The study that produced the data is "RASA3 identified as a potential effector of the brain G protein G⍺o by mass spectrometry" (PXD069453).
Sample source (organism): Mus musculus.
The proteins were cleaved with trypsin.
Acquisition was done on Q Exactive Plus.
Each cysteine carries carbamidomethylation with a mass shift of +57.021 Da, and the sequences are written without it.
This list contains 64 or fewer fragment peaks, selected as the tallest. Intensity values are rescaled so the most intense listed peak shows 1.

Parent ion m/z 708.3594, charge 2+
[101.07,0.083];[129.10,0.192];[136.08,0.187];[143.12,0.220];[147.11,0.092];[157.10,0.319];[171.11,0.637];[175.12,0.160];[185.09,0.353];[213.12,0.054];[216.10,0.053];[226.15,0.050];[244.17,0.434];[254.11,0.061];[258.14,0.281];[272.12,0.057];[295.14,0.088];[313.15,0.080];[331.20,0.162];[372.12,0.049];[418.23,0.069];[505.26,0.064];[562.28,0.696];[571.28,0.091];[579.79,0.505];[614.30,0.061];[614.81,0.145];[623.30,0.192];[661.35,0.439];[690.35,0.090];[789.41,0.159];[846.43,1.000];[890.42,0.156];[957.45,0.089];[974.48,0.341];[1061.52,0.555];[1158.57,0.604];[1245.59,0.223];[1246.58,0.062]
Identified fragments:
mz,ion
147.11,y(1)
244.17,y(2)
331.20,y(3)
418.23,y(4)
505.26,y(5)
562.28,y(6)
661.35,y(7)
789.41,y(8)
846.43,y(9)
974.48,y(10)
1061.52,y(11)
1158.57,y(12)
579.79,y(12)++
1245.59,y(13)
623.30,y(13)++
171.11,b(2)
258.14,b(3)
129.10,y(1)-H2O
226.15,y(2)-H2O
571.28,y(12)-NH3++
614.30,y(13)-H2O++
143.12,a(2)
157.10,int VG
185.09,int SP
216.10,int SQ
254.11,int SPS-H2O
272.12,int SPS
295.14,int PSQ-H2O
313.15,int PSQ
101.07,Imm-Q
Matches:
1) VASPSQGQVGSSSPK (99%)
Formula: C58H98N18O23
Monoisotopic mass: 1414.7052 Da
Error: -0.7 ppm
Share of listed intensity explained: 89%
Protein's organism: Mus musculus